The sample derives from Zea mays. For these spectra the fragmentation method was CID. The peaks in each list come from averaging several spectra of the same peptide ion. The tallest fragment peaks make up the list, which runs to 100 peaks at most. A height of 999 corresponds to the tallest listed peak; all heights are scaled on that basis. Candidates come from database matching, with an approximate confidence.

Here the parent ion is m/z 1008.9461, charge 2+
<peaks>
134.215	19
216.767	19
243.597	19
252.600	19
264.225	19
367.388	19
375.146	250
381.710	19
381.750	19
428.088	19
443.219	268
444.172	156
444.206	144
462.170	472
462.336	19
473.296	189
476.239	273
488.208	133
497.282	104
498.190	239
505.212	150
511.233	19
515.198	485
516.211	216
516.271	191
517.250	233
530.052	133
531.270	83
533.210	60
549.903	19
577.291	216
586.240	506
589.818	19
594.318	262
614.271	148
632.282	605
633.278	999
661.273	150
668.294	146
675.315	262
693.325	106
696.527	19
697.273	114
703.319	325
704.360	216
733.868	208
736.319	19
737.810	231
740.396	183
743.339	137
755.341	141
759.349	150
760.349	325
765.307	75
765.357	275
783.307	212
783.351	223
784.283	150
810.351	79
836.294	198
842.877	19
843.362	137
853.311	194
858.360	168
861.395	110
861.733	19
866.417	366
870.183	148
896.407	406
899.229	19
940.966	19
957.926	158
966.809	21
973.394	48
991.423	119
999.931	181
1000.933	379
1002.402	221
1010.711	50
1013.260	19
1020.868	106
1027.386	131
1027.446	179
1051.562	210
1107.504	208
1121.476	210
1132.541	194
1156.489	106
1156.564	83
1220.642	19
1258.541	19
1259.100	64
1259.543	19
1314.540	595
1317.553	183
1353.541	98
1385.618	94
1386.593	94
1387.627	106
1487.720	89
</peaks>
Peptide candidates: {"TGDTSAVAGTEMMTSTSNQK": 0.99}
Share of listed intensity explained: 39%
Ions assigned: {"y4": 476.239, "y5": 577.291, "y7": 765.357, "y8": 896.407, "y9": 1027.446, "y10": 1156.489, "y12": 1314.540, "y13": 1385.618, "y13++": 693.325, "b4": 375.146, "b5": 462.170, "b6": 533.210, "b7": 632.282, "b8": 703.319, "b9": 760.349, "b10": 861.395, "b12": 1121.476, "b14": 1353.541, "b5-H2O": 444.172, "b6-H2O": 515.198, "b7-H2O": 614.271, "b10-H2O": 843.362, "a8": 675.315, "precursor-H2O++": 999.931, "b6-H2O M+1": 516.211}